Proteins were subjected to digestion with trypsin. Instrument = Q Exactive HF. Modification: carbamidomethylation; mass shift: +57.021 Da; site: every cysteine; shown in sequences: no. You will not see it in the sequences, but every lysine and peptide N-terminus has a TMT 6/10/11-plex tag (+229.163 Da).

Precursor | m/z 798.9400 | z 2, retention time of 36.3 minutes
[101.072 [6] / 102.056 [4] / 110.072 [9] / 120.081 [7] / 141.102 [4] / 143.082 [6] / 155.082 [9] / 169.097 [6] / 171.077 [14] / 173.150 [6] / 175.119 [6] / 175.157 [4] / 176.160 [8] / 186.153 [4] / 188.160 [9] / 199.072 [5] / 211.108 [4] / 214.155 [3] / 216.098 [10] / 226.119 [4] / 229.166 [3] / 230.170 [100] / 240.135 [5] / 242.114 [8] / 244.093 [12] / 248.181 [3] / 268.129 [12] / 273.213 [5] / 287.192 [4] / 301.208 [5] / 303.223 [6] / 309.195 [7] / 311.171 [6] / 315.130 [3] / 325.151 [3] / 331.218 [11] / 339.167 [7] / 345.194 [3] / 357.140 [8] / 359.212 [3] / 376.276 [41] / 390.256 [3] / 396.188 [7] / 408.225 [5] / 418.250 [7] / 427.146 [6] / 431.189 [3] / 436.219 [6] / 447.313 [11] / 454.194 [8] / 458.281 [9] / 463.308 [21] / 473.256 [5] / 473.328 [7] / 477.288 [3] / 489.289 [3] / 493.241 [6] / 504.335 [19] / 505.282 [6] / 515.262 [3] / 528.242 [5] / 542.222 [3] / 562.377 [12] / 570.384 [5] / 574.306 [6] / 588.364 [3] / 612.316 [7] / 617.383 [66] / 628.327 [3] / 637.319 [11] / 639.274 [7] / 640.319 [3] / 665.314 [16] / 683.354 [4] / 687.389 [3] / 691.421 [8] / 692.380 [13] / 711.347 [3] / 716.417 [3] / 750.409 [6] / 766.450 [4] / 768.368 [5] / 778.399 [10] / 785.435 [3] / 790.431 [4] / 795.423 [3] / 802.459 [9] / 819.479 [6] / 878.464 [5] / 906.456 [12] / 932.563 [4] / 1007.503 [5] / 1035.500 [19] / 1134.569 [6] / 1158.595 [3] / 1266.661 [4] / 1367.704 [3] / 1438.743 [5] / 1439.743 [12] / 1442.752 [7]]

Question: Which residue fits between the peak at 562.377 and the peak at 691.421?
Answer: A gap of 129.044 fits glutamate (E), residue mass 129.043.

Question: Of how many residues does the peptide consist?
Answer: Residue count: 10.

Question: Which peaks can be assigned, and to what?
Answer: 376.276 y1 +K | 463.308 y2 +S | 562.377 y3 +V | 691.421 y4 +E | 819.479 y5 +Q | 932.563 y6 +L | 1266.661 y9 +SSC | 331.218 b1 +T | 418.250 b2 +S | 505.282 b3 +S | 665.314 b4 +C | 778.399 b5 +L | 906.456 b6 +Q | 1035.500 b7 +E | 1134.569 b8 +V | 802.459 y5-NH3 | 303.223 a1 | 390.256 a2 | 477.288 a3 | 637.319 a4 | 878.464 a6 | 1007.503 a7 | 790.431 parent-NH3++ | 101.072 immonium Q | 102.056 immonium E | 230.170 tag ion

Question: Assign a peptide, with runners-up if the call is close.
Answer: TSSCLQEVSK 99%

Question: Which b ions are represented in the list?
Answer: b1, b2, b3, b4, b5, b6, b7 and b8.